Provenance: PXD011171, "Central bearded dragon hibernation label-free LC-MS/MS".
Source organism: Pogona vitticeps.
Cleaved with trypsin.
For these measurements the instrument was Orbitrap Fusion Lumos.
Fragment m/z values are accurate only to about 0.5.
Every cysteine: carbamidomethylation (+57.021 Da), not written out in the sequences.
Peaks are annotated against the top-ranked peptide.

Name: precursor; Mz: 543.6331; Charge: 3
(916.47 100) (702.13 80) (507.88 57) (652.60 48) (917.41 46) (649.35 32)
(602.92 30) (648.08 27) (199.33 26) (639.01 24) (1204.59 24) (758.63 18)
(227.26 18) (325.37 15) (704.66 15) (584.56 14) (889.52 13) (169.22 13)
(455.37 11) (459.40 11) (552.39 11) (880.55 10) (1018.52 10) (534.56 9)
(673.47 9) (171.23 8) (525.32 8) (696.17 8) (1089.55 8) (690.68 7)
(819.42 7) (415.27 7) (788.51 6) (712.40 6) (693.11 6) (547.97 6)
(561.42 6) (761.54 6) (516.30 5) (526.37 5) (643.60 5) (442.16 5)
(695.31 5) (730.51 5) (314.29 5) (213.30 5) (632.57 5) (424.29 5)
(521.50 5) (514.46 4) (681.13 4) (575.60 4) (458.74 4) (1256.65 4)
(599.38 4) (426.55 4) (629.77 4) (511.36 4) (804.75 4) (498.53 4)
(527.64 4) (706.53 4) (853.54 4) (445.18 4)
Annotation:
y5 673.47
y6 788.51
y7 889.52
y7^2+ 445.18
y8 1018.52
y9 1089.55
y10 1204.59
y10^2+ 602.92
y11^2+ 652.60
y12^2+ 702.13
y13^2+ 758.63
b2 227.26
b10-18^2+ 534.56
a2 199.33
Leading candidate: LLVVDAETDERLQK, probability 99%
Molecular formula: C70H121N19O25
Monoisotopic mass: 1627.8781 Da
Mass error: -0.4 ppm
Backbone bonds with an ion: 9 of 13
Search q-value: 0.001
Protein: Na(+)/H(+) exchange regulatory cofactor NHE-RF (NHERF1, A0A6J0UPH4)
Species: Pogona vitticeps
Order not shown by the fragments: E10-K14